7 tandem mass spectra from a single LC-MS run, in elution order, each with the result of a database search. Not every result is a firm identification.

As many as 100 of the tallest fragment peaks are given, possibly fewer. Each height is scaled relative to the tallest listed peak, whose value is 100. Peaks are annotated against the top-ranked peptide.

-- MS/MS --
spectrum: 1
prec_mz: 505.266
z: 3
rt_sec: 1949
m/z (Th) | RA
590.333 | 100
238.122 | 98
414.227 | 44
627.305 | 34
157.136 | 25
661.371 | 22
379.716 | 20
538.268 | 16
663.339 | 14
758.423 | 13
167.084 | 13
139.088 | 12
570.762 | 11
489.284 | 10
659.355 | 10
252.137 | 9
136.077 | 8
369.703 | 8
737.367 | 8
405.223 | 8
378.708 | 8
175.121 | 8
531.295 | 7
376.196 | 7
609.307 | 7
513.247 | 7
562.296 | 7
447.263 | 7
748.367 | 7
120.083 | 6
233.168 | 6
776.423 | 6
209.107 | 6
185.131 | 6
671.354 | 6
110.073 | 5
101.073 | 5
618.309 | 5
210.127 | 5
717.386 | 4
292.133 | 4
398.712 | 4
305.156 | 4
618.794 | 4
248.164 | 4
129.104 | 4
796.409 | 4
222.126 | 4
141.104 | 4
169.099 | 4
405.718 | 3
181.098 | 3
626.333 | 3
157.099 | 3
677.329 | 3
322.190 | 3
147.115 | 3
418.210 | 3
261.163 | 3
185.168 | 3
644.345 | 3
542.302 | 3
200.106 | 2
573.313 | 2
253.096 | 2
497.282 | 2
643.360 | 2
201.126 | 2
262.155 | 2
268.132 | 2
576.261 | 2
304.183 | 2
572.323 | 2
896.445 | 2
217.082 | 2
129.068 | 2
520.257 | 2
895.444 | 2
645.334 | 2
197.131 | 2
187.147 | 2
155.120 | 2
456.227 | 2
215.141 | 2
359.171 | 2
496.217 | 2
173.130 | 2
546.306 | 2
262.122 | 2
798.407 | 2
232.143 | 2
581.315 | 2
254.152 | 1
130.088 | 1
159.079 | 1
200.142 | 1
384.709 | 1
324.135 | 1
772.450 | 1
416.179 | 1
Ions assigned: none
Candidate: unidentified
Measured neutral mass: 1512.776 Da

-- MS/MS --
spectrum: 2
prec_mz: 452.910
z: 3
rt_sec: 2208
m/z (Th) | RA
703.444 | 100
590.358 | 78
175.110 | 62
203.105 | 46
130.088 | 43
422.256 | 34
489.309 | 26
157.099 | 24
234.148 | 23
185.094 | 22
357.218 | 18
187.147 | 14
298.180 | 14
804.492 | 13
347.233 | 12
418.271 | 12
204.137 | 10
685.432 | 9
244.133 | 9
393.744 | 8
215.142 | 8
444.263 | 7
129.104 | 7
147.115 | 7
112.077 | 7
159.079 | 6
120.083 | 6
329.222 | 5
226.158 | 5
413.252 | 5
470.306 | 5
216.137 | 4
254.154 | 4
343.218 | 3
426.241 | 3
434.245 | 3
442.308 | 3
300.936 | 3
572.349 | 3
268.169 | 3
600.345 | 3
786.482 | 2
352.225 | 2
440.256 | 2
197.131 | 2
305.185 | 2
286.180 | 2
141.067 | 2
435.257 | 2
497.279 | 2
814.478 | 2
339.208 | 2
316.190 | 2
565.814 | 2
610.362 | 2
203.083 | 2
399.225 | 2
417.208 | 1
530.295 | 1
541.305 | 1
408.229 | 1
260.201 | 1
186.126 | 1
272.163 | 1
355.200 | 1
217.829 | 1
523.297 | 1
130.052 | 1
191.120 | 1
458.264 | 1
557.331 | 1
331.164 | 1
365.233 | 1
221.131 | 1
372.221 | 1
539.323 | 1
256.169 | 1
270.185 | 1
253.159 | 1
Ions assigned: none
Candidate: no peptide assigned
Measured neutral mass: 1355.708 Da

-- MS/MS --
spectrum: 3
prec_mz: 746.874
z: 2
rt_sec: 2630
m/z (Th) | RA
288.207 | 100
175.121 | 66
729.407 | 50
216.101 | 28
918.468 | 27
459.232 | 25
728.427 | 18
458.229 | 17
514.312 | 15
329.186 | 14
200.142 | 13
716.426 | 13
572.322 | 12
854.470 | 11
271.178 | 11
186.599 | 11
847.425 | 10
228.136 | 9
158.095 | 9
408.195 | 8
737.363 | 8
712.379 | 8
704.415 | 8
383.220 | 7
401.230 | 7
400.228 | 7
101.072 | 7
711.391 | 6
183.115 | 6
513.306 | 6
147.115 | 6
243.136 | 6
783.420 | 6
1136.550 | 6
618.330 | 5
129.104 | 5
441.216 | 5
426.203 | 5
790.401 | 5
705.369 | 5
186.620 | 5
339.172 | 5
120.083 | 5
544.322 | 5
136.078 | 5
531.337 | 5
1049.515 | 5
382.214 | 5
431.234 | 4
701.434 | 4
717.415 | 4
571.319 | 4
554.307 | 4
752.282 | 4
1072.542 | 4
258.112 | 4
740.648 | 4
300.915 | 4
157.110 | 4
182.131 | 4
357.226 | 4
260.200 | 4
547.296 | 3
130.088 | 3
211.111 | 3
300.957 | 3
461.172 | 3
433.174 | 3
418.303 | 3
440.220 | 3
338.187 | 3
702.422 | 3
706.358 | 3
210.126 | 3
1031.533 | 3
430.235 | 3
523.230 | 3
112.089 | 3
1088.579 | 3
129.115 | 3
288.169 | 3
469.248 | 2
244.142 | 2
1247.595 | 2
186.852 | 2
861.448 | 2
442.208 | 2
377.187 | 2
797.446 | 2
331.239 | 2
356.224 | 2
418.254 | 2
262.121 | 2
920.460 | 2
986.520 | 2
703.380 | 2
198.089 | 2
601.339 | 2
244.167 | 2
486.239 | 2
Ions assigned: none
Candidate: no peptide assigned
Measured neutral mass: 1491.733 Da

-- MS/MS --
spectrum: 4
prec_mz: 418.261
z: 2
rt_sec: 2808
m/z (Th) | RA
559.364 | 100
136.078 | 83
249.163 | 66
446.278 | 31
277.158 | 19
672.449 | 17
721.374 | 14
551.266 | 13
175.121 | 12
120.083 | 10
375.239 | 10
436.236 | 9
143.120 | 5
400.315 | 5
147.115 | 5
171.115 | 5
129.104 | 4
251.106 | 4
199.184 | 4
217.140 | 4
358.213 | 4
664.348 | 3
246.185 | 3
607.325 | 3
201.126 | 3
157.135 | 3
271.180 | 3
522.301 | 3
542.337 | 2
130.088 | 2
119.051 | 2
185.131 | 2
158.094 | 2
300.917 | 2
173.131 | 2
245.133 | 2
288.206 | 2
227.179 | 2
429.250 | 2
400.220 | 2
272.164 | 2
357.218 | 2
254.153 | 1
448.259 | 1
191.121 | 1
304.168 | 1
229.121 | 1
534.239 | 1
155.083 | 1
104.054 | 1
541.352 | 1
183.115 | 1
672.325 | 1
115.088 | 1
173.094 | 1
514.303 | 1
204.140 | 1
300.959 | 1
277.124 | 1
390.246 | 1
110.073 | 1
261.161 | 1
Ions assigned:
imm. Y: 136.078
int(LA-28): 157.135
y1-17: 158.094
int(SL-28): 173.131
y1: 175.121
int(SL-18): 183.115
int(LA): 185.131
int(LL-28): 199.184
int(SL): 201.126
int(LL): 227.179
a2: 249.163
int(LAS-18): 254.153
y2-17: 271.180
int(LAS): 272.164
b2: 277.158
y2: 288.206
y3-17: 358.213
y3: 375.239
b3: 390.246
y4-17: 429.250
y4: 446.278
y5-18: 541.352
y5-17: 542.337
y5: 559.364
y6: 672.449
Candidate: YLLASLR
Confidence: 95%
Mods: none | Calculated mass: 834.4963 Da | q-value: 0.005 | Measured neutral mass: 834.507 Da

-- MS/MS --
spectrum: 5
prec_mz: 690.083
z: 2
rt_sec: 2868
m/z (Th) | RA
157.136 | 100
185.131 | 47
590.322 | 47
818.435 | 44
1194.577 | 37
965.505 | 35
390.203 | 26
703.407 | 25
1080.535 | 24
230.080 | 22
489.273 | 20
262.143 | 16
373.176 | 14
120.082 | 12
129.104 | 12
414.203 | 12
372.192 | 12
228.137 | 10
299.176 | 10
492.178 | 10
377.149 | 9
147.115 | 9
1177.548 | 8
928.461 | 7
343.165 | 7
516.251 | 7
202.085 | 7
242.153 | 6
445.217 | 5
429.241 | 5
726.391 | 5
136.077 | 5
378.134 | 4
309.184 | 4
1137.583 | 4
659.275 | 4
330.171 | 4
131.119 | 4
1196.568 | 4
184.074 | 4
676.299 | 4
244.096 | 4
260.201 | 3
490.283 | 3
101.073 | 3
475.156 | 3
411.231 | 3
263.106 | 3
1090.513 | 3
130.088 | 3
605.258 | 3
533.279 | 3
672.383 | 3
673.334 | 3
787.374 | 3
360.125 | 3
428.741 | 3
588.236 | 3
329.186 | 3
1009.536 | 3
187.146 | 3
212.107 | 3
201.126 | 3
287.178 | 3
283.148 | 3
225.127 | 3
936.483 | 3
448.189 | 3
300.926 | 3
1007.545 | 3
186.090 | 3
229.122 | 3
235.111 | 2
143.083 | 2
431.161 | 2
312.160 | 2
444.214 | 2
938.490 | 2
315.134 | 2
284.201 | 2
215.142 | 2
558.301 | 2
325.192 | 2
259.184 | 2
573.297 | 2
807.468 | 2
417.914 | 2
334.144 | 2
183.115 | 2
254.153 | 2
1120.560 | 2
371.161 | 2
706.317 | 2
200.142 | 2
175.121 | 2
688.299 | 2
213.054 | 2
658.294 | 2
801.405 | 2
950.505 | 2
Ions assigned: none
Candidate: no confident match
Measured neutral mass: 1378.151 Da

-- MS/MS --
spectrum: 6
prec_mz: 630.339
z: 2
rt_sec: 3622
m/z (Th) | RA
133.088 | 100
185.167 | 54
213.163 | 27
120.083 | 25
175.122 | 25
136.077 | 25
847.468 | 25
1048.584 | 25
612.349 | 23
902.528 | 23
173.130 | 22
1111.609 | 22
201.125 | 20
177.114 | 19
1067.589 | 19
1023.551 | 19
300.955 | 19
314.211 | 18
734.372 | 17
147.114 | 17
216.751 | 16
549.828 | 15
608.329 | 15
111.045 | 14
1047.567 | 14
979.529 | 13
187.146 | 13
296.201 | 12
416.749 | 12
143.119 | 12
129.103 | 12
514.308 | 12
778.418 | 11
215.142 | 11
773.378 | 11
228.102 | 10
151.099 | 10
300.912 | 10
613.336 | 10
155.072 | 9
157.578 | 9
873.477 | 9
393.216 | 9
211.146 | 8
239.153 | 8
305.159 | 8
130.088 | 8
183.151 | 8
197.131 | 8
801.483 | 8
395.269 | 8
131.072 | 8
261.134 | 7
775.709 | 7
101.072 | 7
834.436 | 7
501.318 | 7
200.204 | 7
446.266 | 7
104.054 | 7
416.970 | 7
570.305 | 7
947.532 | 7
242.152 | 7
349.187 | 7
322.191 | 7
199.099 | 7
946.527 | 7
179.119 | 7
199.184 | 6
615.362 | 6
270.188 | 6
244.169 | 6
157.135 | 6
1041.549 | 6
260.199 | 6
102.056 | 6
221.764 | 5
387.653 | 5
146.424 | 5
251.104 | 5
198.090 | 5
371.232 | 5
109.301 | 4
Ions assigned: none
Candidate: unassigned
Measured neutral mass: 1258.663 Da

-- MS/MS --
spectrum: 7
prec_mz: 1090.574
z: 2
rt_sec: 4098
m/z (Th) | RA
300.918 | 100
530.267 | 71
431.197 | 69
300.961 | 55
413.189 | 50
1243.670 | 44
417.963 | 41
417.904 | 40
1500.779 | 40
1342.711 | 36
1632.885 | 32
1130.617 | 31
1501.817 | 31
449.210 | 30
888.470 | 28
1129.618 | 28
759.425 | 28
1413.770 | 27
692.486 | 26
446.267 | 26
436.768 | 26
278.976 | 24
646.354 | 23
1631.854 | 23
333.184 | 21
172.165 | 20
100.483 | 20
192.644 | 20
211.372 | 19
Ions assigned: none
Candidate: no peptide assigned
Measured neutral mass: 2179.133 Da

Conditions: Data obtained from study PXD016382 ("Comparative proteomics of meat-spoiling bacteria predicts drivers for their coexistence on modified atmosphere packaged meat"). Experimental condition: material: bacterial cells; medium: meat simulation medium; time: exponential growth phase. The protease used was trypsin. Instrument: Q Exactive HF-X, HCD.